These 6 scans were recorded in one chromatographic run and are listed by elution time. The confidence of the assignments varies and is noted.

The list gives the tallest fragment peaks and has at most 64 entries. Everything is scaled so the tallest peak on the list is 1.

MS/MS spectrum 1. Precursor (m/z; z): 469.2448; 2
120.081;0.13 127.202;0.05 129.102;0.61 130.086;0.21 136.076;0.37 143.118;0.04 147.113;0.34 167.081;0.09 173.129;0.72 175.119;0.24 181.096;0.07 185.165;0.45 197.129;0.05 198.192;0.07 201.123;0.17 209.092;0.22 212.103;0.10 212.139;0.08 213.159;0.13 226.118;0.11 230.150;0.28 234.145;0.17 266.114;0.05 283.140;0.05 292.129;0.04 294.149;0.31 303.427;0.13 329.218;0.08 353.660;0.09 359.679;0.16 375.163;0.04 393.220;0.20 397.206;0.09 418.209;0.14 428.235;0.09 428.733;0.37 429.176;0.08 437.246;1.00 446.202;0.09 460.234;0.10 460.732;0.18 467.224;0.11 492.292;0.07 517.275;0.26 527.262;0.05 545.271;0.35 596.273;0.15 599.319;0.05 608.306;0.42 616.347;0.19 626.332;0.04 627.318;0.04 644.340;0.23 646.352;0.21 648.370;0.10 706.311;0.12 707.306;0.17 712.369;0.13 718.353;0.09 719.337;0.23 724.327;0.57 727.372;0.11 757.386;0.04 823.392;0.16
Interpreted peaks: 147.113 [y1] | 294.149 [y2] | 393.220 [y3] | 712.369 [y6] | 226.118 [b2] | 283.140 [b3] | 446.202 [b4] | 545.271 [b5] | 644.340 [b6] | 129.102 [y1-H2O] | 130.086 [y1-NH3] | 230.150 [y2-CH4SO] | 329.218 [y3-CH4SO] | 648.370 [y6-CH4SO] | 209.092 [b2-NH3] | 266.114 [b3-NH3] | 429.176 [b4-NH3] | 527.262 [b5-H2O] | 626.332 [b6-H2O] | 627.318 [b6-NH3] | 727.372 [b7-CH4SO] | 418.209 [a4] | 517.275 [a5] | 616.347 [a6] | 437.246 [precursor-CH4SO++] | 460.234 [precursor-H2O++] | 460.732 [precursor-NH3++] | 136.076 [Imm-Y]
Shortlist:
* KN(-17.03)GYVVM(+15.99)K (more likely than not)

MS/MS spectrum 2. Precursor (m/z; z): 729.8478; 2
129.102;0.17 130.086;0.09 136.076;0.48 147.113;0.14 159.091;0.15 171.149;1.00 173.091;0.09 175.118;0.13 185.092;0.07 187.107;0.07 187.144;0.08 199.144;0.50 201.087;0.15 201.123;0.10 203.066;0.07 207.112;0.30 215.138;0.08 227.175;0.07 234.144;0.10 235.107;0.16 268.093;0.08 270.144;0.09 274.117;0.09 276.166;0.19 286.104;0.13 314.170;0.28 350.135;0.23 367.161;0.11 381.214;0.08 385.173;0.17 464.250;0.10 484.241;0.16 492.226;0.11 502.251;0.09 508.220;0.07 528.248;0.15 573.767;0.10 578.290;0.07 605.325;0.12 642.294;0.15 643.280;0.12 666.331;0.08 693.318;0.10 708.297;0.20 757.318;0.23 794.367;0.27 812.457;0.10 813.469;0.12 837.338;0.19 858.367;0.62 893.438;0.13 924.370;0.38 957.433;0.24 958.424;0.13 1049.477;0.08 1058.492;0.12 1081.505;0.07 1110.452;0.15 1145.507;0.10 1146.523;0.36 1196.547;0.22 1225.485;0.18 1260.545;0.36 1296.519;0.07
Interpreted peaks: 147.113 [y1] | 234.144 [y2] | 381.214 [y3] | 528.248 [y4] | 642.294 [y5] | 757.318 [y6] | 858.367 [y7] | 957.433 [y8] | 1058.492 [y9] | 1145.507 [y10] | 1260.545 [y11] | 199.144 [b2] | 314.170 [b3] | 502.251 [b5] | 129.102 [y1-H2O] | 130.086 [y1-NH3] | 464.250 [y4-CH4SO] | 578.290 [y5-CH4SO] | 693.318 [y6-CH4SO] | 794.367 [y7-CH4SO] | 893.438 [y8-CH4SO] | 1196.547 [y11-CH4SO] | 484.241 [b5-H2O] | 171.149 [a2]
Shortlist:
* VVDSTVTN(+0.98)NM(+15.99)FSK (about even)
* VVDSTVTNN(+0.98)M(+15.99)FSK (about even)

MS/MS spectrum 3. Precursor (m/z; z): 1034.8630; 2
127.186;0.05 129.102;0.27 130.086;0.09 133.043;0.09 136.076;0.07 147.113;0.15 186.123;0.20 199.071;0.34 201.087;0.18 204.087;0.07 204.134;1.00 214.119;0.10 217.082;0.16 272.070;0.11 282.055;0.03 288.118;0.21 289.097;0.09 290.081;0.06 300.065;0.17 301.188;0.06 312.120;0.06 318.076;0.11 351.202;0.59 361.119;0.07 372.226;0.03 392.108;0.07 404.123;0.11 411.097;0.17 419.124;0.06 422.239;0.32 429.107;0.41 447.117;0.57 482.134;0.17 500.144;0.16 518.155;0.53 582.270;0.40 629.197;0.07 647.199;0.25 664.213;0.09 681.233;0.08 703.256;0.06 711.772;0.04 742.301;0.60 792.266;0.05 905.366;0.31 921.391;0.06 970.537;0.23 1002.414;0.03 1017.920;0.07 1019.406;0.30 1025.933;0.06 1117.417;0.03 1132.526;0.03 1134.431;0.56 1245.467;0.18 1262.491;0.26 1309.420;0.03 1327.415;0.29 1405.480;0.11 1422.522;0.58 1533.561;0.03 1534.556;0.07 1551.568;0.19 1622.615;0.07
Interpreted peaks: 147.113 [y1] | 204.134 [y2] | 351.202 [y3] | 422.239 [y4] | 582.270 [y5] | 742.301 [y6] | 905.366 [y7] | 1019.406 [y8] | 1134.431 [y9] | 1262.491 [y10] | 1422.522 [y11] | 711.772 [y11++] | 1551.568 [y12] | 1622.615 [y13] | 318.076 [b3] | 447.117 [b4] | 518.155 [b5] | 647.199 [b6] | 1327.415 [b11] | 129.102 [y1-H2O] | 130.086 [y1-NH3] | 186.123 [y2-H2O] | 1117.417 [y9-NH3] | 1245.467 [y10-NH3] | 703.256 [y11-NH3++] | 1533.561 [y12-H2O] | 300.065 [b3-H2O] | 429.107 [b4-H2O] | 500.144 [b5-H2O] | 1309.420 [b11-H2O] | 290.081 [a3] | 419.124 [a4] | 199.071 [int. SE-H2O] | 201.087 [int. EA] | 217.082 [int. SE] | 288.118 [int. SEA] | 289.097 [int. C(+57.02)Q] | 361.119 [int. AEC(+57.02)] | 392.108 [int. C(+57.02)C(+57.02)A] | 404.123 [int. C(+57.02)QD] | 133.043 [Imm-C(cam)] | 136.076 [Imm-Y]
Shortlist:
* C(+39.99)SSEAEC(+57.02)QDNYC(+57.02)C(+57.02)AFGK (more likely than not)

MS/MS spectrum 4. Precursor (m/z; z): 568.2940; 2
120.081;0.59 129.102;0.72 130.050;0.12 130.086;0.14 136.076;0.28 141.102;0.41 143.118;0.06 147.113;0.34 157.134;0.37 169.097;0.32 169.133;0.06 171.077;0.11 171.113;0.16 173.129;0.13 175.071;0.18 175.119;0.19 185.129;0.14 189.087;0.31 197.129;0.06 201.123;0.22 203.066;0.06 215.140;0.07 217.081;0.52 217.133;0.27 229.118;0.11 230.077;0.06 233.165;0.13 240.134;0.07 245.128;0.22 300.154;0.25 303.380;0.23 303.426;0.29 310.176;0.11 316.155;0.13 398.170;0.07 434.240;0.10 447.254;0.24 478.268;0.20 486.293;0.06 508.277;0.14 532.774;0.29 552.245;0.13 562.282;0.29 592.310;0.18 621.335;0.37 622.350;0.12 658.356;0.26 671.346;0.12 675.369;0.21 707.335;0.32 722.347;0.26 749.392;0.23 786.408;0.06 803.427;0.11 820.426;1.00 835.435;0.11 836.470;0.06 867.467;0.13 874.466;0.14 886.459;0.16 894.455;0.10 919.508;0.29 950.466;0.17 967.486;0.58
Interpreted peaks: 147.113 [y1] | 310.176 [y2] | 478.268 [y4] | 592.310 [y5] | 707.335 [y6] | 820.426 [y7] | 967.486 [y8] | 532.774 [y9++] | 169.097 [b2] | 129.102 [y1-H2O] | 130.086 [y1-NH3] | 950.466 [y8-NH3] | 141.102 [a2] | 120.081 [Imm-F] | 136.076 [Imm-Y]
Shortlist:
* APFIDNPAYK (highly likely)

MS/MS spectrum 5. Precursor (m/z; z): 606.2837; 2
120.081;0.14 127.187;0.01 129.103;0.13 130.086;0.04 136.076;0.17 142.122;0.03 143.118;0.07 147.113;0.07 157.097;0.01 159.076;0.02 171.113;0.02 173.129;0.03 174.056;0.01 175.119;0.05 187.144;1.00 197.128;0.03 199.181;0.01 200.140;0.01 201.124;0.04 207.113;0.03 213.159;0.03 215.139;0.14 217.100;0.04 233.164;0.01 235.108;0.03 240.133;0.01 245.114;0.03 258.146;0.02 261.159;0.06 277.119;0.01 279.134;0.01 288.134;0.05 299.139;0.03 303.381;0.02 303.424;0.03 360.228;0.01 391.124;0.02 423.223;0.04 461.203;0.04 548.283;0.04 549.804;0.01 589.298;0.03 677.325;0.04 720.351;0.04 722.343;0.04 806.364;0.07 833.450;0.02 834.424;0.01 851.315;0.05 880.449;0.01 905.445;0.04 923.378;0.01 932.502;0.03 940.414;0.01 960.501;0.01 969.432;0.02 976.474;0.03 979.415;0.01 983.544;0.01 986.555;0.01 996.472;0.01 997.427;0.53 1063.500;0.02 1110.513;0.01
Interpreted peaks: 147.113 [y1] | 423.223 [y3] | 722.343 [y6] | 940.414 [y7] | 997.427 [y8] | 1110.513 [y9] | 215.139 [b2] | 129.103 [y1-H2O] | 130.086 [y1-NH3] | 258.146 [y2-H2O] | 589.298 [y5-H2O] | 923.378 [y7-NH3] | 979.415 [y8-H2O] | 197.128 [b2-H2O] | 187.144 [a2] | 143.118 [int. IG-CO] | 171.113 [int. IG] | 207.113 [int. SF-CO] | 235.108 [int. SF] | 277.119 [int. FE] | 391.124 [int. GW(+31.99)D] | 461.203 [int. PSFE] | 120.081 [Imm-F]
Shortlist:
* TIGW(+31.99)DPSFEK (highly likely)

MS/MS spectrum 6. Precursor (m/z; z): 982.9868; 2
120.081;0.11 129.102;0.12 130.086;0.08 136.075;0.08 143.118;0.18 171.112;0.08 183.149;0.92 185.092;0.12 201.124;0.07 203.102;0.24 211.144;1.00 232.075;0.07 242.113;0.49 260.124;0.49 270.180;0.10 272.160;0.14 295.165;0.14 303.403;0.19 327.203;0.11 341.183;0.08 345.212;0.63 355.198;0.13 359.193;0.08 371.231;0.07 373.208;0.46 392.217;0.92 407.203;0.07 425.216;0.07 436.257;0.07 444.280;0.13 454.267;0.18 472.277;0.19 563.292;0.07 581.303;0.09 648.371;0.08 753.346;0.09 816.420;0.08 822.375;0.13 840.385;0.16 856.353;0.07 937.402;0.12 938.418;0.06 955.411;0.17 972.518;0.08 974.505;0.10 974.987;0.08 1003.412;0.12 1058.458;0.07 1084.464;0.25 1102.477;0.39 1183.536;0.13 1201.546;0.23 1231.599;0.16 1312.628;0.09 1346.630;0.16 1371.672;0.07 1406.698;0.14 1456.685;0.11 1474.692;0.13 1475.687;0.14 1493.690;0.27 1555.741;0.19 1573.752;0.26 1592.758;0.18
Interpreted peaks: 295.165 [y2] | 392.217 [y3] | 816.420 [y7] | 972.518 [y9] | 1231.599 [y12] | 1346.630 [y13] | 1493.690 [y14] | 1592.758 [y15] | 203.102 [b2] | 260.124 [b3] | 373.208 [b4] | 472.277 [b5] | 1474.692 [b15] | 1573.752 [b16] | 1475.687 [y14-H2O] | 185.092 [b2-H2O] | 242.113 [b3-H2O] | 355.198 [b4-H2O] | 454.267 [b5-H2O] | 1555.741 [b16-H2O] | 345.212 [a4] | 444.280 [a5] | 143.118 [int. GI-CO] | 171.112 [int. GI] | 183.149 [int. PI-CO] | 201.124 [int. TV] | 211.144 [int. PI] | 270.180 [int. GIV] | 272.160 [int. TGI] | 371.231 [int. TGIV] | 425.216 [int. VSHT] | 120.081 [Imm-F] | 136.075 [Imm-Y]
Shortlist:
* TTGIVFDSGDGVSHTVPIY (almost certain)

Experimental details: Protein digestion was performed with trypsin. The spectra were recorded with HCD fragmentation.